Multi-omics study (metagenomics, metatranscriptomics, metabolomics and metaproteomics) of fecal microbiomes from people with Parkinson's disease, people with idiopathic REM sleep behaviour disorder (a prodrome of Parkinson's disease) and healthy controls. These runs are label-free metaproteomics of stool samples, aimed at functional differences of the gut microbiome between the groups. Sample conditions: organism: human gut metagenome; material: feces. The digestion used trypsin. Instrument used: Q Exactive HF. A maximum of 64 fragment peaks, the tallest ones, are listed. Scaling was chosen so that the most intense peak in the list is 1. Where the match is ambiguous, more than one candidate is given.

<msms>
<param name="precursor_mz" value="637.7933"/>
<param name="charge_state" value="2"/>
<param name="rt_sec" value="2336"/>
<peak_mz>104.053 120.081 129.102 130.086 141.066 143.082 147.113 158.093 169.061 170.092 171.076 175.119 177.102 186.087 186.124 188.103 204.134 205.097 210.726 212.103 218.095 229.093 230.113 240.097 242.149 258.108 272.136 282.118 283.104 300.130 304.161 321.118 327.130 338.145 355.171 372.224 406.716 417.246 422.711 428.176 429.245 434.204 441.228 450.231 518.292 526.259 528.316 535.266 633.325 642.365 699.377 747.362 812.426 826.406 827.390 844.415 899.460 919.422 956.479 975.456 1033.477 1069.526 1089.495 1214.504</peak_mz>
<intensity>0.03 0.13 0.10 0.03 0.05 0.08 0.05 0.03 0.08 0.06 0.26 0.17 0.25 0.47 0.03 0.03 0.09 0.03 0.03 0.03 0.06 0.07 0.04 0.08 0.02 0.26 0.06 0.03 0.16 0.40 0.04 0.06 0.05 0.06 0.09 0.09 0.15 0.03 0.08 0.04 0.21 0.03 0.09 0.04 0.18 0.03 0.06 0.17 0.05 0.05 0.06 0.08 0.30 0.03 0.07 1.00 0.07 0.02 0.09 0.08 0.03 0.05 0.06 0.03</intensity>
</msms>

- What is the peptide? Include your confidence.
    ANNMPNDTIER - 99%

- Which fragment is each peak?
  y7+ (844.415), b2+ (186.087), b3+ (300.130), y4+ (518.292), y1+ (175.119), b3-NH3+ (283.104), y8+ (975.456), y6+ (747.362), y7++ (422.711), b2-NH3+ (169.061), int. NN (229.093), y7-NH3+ (827.390), y9+ (1089.495), a3+ (272.136), int. PND (327.130), y5+ (633.325), y2+ (304.161), int. PNDT (428.176), immonium M (104.053), y3+ (417.246), y7-H2O+ (826.406), int. PN (212.103), a2+ (158.093), b3-H2O+ (282.118)

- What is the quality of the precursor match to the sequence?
  Theoretical m/z 637.7933; mass error 0.0 ppm.

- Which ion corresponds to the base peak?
  That peak, m/z 844.415, is y7+: the last 7 residues (PNDTIER), charge 1+.

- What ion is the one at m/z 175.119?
  The ion observed at m/z 175.119 is y1+. It represents the last residue (R), charge 1+.

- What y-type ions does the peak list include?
  y1, y2, y3, y4, y5, y6, y7, y8 and y9.